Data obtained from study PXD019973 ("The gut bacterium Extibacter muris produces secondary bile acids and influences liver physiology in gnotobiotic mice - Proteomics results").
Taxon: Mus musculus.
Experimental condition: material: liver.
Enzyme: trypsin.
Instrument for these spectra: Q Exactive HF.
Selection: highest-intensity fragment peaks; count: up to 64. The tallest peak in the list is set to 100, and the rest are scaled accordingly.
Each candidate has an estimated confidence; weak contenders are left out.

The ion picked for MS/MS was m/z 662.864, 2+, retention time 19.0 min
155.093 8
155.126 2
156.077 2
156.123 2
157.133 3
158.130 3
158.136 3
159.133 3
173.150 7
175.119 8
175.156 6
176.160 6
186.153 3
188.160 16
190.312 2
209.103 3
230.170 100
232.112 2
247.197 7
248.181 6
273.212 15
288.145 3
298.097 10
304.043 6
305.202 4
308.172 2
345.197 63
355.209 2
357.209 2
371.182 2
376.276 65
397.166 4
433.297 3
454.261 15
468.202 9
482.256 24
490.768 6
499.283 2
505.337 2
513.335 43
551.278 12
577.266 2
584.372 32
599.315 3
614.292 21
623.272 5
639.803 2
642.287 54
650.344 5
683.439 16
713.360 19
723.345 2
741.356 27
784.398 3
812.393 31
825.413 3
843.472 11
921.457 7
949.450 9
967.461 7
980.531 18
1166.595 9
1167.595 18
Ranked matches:
- [+229.1629]-DHC[+57.0215]VAHK[+229.1629] (99%)
Elemental formula: C51[13C]8H95N15[15N]2O15S
Intensity explained: 76%
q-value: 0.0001
From protein: Cytochrome b-c1 complex subunit 6, mitochondrial (Uqcrh, P99028)
Measured neutral mass: 1323.713 Da
Explained peaks: whole tag at 230.170, y1 at 376.276, b1 at 345.197, b3 at 642.287, y2 at 513.335, y3 at 584.372, b5 at 812.393, b4 at 741.356, b2 at 482.256, a3 at 614.292, a4 at 713.360, y6 at 980.531, y4 at 683.439, a2 at 454.261, y5 at 843.472, internal HC[+57.0215] at 298.097, b6 at 949.450, internal HC[+57.0215]VA at 468.202, a6 at 921.457, y6²⁺ at 490.768, internal HC[+57.0215]V at 397.166, a5 at 784.398, internal AH at 209.103, internal VAH at 308.172, b4-H2O at 723.345, b4²⁺ at 371.182